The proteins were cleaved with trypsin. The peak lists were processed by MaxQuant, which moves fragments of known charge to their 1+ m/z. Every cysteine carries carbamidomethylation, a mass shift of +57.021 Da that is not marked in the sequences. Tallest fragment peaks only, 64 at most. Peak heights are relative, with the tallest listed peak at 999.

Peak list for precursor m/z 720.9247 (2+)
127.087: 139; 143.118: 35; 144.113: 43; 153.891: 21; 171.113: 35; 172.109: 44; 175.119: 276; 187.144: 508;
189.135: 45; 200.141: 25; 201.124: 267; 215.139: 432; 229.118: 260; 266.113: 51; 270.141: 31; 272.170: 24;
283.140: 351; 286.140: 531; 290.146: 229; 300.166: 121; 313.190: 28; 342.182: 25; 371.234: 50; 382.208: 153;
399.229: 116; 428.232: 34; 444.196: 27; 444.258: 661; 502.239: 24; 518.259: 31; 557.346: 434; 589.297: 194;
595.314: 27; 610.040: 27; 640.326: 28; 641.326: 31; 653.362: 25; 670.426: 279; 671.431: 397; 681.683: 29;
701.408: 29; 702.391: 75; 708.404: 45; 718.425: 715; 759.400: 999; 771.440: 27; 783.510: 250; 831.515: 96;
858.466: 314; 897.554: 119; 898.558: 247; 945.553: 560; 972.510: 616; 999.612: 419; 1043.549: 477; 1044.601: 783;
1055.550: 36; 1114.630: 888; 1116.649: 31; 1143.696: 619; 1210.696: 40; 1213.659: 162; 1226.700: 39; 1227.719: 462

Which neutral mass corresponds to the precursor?
Neutral mass = 2 × (m/z − 1.00728) = 1439.835 Da.

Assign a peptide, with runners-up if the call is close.
TLIDTNLILPATR, 0.99

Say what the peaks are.
mz,ion
444.258,y4
187.144,a2
557.346,y5
215.139,b2
670.426,y6
175.119,y1
783.510,y7
897.554,y8
1226.700,y11
641.326,b6-NH3
640.326,b6-H2O

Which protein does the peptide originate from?
Death-inducer obliterator 1 (LOC113501928, A0A7E5WEA6, Trichoplusia ni), residues 1438 to 1450.

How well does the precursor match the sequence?
Computed m/z 720.9247, giving 0.0 ppm error.

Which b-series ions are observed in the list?
b2.